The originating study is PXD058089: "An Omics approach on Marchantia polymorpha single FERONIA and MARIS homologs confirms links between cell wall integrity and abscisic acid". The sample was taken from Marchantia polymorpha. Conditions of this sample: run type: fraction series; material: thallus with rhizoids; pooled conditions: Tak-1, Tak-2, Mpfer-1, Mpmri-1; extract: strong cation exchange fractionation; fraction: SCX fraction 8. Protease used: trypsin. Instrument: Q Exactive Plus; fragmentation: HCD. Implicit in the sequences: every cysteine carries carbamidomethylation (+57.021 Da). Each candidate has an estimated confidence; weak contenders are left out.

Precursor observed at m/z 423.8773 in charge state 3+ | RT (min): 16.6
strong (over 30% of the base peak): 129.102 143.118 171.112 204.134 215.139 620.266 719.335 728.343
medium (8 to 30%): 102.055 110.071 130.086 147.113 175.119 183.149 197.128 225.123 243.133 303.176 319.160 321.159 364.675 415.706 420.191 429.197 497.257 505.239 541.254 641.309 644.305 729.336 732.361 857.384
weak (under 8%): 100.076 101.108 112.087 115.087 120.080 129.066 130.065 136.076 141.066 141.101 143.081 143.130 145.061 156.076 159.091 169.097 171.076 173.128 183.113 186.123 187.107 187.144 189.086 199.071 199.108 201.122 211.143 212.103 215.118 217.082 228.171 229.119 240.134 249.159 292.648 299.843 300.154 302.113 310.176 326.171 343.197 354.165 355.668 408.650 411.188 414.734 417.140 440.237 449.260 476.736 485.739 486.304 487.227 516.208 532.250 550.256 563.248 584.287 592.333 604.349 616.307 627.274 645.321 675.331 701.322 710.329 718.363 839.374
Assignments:
m/z 175.12: y1 +R
m/z 303.18: y2 +Q
m/z 440.24: y3 +H
m/z 497.26: y4 +G
m/z 584.29: y5 +S
m/z 292.65: y5²⁺
m/z 641.31: y6 +G
m/z 321.16: y6²⁺
m/z 728.34: y7 +S
m/z 364.68: y7²⁺
m/z 857.38: y8 +E
m/z 429.20: y8²⁺
m/z 485.74: y9²⁺ +L
m/z 550.26: y10²⁺ +E
m/z 171.11: b2 +AV
m/z 300.15: b3 +E
m/z 710.33: y7-H2O
m/z 355.67: y7-H2O²⁺
m/z 839.37: y8-H2O
m/z 420.19: y8-H2O²⁺
m/z 476.74: y9-H2O²⁺
m/z 541.25: y10-H2O²⁺
m/z 143.12: a2
m/z 102.06: E immonium
m/z 110.07: H immonium
m/z 112.09: R-NH3 immonium
Rank 1: AVELESGSGHQR [secure]
Mods: none | Formula: C51H84N18O20 | Calculated mass: 1268.6109 Da | Share of listed intensity explained: 39% | Order not shown by the fragments: A1-V2